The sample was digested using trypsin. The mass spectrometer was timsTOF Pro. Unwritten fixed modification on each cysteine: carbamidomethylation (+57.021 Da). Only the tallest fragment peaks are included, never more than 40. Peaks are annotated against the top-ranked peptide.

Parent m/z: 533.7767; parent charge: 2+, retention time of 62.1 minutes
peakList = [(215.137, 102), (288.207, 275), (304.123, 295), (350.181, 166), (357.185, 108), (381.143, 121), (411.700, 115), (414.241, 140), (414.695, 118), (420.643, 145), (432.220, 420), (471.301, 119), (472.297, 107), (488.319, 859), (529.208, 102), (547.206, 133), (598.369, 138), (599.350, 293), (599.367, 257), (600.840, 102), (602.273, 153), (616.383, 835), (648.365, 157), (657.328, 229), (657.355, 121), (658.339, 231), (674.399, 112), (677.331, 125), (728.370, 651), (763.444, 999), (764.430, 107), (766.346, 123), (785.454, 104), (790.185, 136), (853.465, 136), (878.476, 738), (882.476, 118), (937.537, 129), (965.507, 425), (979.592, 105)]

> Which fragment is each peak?
288.207 = y2 +LR | 488.319 = y4 +SI | 616.383 = y5 +Q | 763.444 = y6 +F | 878.476 = y7 +D | 965.507 = y8 +S | 471.301 = y4-NH3 | 598.369 = y5-H2O | 599.350 = y5-NH3

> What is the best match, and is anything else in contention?
  TSDFQSILR (99%)

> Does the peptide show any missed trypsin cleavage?
No site was missed.

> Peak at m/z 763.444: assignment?
The peak at m/z 763.444 is assigned to y6, which represents the last 6 residues (FQSILR), charge 1+.

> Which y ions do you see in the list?
y2, y4, y5, y6, y7 and y8.

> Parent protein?
Pentatricopeptide repeat-containing protein 6, mitochondrial (ppr6, Q9USP3), residues 84 to 92.